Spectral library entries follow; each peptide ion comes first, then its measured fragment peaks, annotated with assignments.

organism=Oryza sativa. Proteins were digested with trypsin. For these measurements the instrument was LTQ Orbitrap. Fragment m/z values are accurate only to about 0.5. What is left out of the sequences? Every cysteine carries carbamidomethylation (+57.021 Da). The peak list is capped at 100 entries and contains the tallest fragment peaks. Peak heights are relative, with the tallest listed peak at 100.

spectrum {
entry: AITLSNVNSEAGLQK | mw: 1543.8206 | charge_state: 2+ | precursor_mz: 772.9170
258.3(4%) 268.2(4%)(b3-H2O+) 275.2(9%)(y2+) 286.3(4%)(b3+) 381.0(7%)
416.2(4%) 445.4(30%)(y4+) 456.5(4%) 468.3(5%)(b5-H2O+) 486.2(8%)(b5+)
515.4(4%) 516.4(26%) 535.1(4%) 544.4(4%) 564.2(5%)
565.1(8%) 568.2(5%) 578.4(14%) 579.1(10%) 582.4(6%)(b6-H2O+)
583.3(4%) 600.4(5%)(b6+) 612.6(4%) 613.7(5%) 614.5(4%)
621.3(4%) 626.6(5%) 630.4(10%)(y12++) 643.5(8%) 644.4(5%)
645.5(13%) 663.3(9%) 664.3(7%) 669.0(4%) 672.1(33%)
674.0(5%) 674.8(4%) 679.4(5%) 680.9(62%)(y13++) 681.5(14%)
682.3(29%)(b7-NH3+) 683.1(5%) 693.2(6%) 697.4(5%) 699.3(29%)(b7+)
717.3(12%) 726.1(5%) 730.8(12%) 732.4(35%)(y7+) 737.8(6%)
740.2(7%) 746.3(7%) 754.1(9%) 755.0(17%) 755.6(45%)
756.7(8%) 763.3(16%) 795.5(6%) 813.4(12%)(b8+) 826.5(12%)
827.5(5%) 828.6(8%) 829.4(13%)(y8-NH3+) 846.4(100%)(y8+) 855.8(4%)
899.4(10%) 900.4(9%) 901.5(4%) 907.7(11%) 911.5(5%)
945.5(29%)(y9+) 973.6(5%) 986.5(11%) 987.6(6%) 1011.5(9%)(b10-H2O+)
1012.5(6%) 1029.4(10%)(b10+) 1058.7(4%) 1059.5(46%)(y10+) 1082.4(12%)(b11-H2O+)
1083.3(7%)(b11-H2O+ isotope) 1085.7(8%) 1086.8(4%) 1100.4(19%) 1128.6(5%)(y11-H2O+)
1129.6(9%) 1146.5(71%)(y11+) 1155.6(20%) 1156.6(17%) 1157.7(7%)
1236.7(11%) 1237.7(8%) 1252.7(11%)(b13-H2O+) 1253.5(6%) 1259.6(13%)(y12+)
1270.5(18%)(b13+) 1360.5(7%) 1380.5(8%) 1381.4(7%) 1398.5(18%)(b14+)
}
How sure: secure